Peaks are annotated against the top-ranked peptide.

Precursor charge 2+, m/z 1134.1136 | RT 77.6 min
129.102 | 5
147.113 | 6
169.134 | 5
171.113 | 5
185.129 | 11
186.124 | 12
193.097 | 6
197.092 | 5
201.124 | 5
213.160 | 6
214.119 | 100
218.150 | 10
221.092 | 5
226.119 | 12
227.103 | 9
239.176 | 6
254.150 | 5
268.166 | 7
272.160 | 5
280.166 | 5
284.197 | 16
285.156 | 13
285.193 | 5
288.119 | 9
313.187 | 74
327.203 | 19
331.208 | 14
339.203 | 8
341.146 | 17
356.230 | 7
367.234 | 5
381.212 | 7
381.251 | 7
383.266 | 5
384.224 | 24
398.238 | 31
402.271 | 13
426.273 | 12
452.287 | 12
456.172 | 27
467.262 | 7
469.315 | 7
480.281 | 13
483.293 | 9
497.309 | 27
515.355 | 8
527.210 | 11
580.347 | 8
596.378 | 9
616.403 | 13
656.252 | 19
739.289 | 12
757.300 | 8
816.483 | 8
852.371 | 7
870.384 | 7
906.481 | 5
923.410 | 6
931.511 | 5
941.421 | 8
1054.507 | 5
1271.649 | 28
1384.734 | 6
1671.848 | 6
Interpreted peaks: 147.113: y1+ +K | 218.150: y2+ +A | 402.271: y4+ +AL | 515.355: y5+ +L | 616.403: y6+ +T | 816.483: y8+ +AE | 931.511: y9+ +D | 1271.649: y12+ +PQD | 1384.734: y13+ +L | 1671.848: y16+ +TAD | 214.119: b2+ +VN | 313.187: b3+ +V | 426.273: b4+ +I | 497.309: b5+ +A | 596.378: b6+ +V | 129.102: y1-H2O+ | 201.124: y2-NH3+ | 197.092: b2-NH3+ | 480.281: b5-NH3+ | 186.124: a2+ | 285.193: a3+ | 469.315: a5+ | 171.113: int(AV) | 185.129: int(IA) | 213.160: int(VI) | 226.119: int(PQ) | 254.150: int(AVT-H2O) | 272.160: int(AVT) | 284.197: int(VIA) | 288.119: int(TAD) | 327.203: int(NVI) | 339.203: int(LPQ) | 341.146: int(PQD) | 383.266: int(VIAV) | 398.238: int(NVIA) | 456.172: int(PQDD) | 527.210: int(PQDDA) | 656.252: int(PQDDAE)
Matches:
1. VNVIAVTADLPQDDAETLALAK [near certain, 99%]
Modified residues: none
Elemental formula: C99H167N25O35
Error: +3.1 ppm
Share of listed intensity explained: 73%
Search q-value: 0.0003
Species: Treponema denticola
Precursor neutral mass: 2266.213 Da
Order not fixed by the main ion series: V1-N2, T7-D9, P11-D13, A15-E16, A19-L20

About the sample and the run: The origin of the sample is Treponema denticola ATCC 35405. The sample: strain: ATCC 35405. For digestion, trypsin was used. Acquisition: HCD on Q Exactive.